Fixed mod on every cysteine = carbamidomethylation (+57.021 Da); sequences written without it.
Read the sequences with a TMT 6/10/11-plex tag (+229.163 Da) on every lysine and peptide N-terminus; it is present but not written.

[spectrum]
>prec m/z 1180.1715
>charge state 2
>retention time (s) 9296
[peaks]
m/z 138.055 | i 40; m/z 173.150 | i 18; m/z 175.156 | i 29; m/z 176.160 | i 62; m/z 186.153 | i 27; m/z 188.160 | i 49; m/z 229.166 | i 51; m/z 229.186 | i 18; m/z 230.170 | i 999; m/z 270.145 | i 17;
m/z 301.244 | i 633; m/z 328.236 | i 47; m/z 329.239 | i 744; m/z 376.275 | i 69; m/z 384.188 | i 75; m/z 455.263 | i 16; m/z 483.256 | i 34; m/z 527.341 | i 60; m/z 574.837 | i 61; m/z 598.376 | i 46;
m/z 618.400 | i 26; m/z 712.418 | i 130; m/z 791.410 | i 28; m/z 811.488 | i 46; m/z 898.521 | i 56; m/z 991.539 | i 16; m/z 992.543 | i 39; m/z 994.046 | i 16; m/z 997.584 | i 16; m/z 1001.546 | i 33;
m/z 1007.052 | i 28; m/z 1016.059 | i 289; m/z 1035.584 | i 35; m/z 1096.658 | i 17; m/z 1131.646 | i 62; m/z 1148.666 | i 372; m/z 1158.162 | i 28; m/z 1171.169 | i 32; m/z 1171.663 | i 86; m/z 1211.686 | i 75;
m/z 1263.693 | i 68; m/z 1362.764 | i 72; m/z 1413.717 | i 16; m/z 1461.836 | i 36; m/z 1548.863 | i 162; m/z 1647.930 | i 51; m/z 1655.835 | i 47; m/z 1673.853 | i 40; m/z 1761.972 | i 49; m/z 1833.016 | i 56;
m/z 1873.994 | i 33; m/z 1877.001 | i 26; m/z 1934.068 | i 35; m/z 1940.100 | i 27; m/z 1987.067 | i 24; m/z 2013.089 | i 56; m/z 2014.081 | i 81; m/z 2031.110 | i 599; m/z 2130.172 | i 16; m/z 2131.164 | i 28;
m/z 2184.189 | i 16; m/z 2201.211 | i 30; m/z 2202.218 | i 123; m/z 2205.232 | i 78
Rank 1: VPTANVSVVDLTCRLEK
Match confidence: very high, 99%
Could also be: none close
PTMs: only the fixed ones
Elemental formula: C97[13C]8H181N25[15N]2O31S
Intensity explained: 83%
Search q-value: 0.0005
Stretches of unproven order: T12-R14, L15-E16
Marked peaks: 230.170 (tag ion), 329.239 (b1), 301.244 (a1), 2031.110 (y16), 1148.666 (y7), 1016.059 (y16^2+), 1548.863 (y11), 712.418 (b5), 1171.663 (precursor-NH3^2+), 2014.081 (y16-NH3), 384.188 (internal PTAN), 1211.686 (b10), 1362.764 (y9), 376.275 (y1), 1263.693 (y8), 1131.646 (y7-NH3), 527.341 (b3), 2013.089 (y16-H2O), 898.521 (b7), 1833.016 (y14), 1647.930 (y12), 1761.972 (y13), 811.488 (b6), 598.376 (b4), 992.543 (b16^2+), 1461.836 (y10), 1934.068 (y15), 1035.584 (y6), 483.256 (internal PTANV), 1171.169 (precursor-H2O^2+), 1007.052 (y16-H2O^2+), 618.400 (y3), 1096.658 (b9), 270.145 (internal PTA), 997.584 (b8)

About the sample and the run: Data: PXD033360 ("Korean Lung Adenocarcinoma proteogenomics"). In terms of species, the sample is from Homo sapiens. Recorded for this sample: material: lung tissue; clinical group: never-smoker lung adenocarcinoma without EGFR or ALK alteration; extract: tryptic peptides, high-pH reversed-phase fraction, global proteome; fraction: 11. The proteins underwent trypsin digestion. MS/MS on Q Exactive, fragmentation by HCD.